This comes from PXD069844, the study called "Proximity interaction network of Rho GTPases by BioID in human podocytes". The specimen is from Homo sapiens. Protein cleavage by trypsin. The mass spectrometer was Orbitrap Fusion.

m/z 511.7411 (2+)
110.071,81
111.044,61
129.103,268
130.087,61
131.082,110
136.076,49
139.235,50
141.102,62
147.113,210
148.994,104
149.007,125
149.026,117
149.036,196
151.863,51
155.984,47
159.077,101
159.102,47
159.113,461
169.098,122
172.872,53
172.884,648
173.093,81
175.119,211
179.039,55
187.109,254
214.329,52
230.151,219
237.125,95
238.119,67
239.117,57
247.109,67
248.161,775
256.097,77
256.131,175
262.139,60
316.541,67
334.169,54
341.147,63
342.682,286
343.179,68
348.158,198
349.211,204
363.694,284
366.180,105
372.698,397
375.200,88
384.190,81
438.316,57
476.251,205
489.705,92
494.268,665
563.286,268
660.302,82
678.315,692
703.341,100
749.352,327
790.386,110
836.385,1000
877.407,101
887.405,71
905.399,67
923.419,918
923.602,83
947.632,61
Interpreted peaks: y1 = 175.119, y3 = 375.200, y4 = 476.251, y5 = 563.286, y6 = 678.315, y7 = 749.352, y8 = 836.385, y9 = 923.419, b2 = 187.109, y6-18 = 660.302, y9-18 = 905.399, b2-18 = 169.098, b3-18 = 256.131, a2 = 159.113, internal-SA-28 = 131.082, internal-SA = 159.077, internal-TA = 173.093
Top candidate: VSSAS(fo)STAER
Reliability: 90%
Modified residues: formylation on S5; Chemical formula: C39H67N13O19; Precursor error: +0.0 ppm; Matched intensity: 43%; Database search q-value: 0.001; Protein match: Afadin (AFDN, P55196); Taxon: Homo sapiens; Residues whose order the peaks leave open: A8-E9